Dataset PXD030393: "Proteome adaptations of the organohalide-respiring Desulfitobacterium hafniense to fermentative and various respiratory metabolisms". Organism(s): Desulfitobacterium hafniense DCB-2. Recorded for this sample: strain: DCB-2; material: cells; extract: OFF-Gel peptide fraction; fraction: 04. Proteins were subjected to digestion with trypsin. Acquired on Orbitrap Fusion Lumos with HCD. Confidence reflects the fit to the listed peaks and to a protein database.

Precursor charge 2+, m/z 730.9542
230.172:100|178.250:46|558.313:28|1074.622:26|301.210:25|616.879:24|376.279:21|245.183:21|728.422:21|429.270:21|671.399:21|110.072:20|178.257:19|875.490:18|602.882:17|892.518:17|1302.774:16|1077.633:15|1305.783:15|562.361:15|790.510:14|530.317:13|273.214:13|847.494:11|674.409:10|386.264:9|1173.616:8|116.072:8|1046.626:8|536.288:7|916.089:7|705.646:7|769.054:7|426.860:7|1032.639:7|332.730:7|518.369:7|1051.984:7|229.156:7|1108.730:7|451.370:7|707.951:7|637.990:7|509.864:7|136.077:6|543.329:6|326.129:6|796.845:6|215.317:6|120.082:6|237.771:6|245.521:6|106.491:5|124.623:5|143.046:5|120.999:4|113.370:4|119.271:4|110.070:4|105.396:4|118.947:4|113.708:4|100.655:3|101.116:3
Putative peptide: [TMT6plex]-AQELGFK[TMT6plex]PL (confidence 99%)
Elemental formula: C63[13C]8H115N13[15N]2O17
Calculated monoisotopic mass: 1459.8804 Da
Error: +9.2 ppm
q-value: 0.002
Species: Desulfitobacterium hafniense
Termini: one end was not made by the enzyme
Peaks accounted for:
y2 +PL	229.156
y5 +GFK[TMT6plex]	790.510
y7 +EL	1032.639
b1 +[TMT6plex]-A	301.210
b2 +Q	429.270
b3 +E	558.313
b4 +L	671.399
b5 +G	728.422
b6 +F	875.490
b7++ +K[TMT6plex]	616.879
a1	273.214
a3	530.317
a6	847.494
int(GFK[TMT6plex])	562.361
immonium F	120.082
intact tag	230.172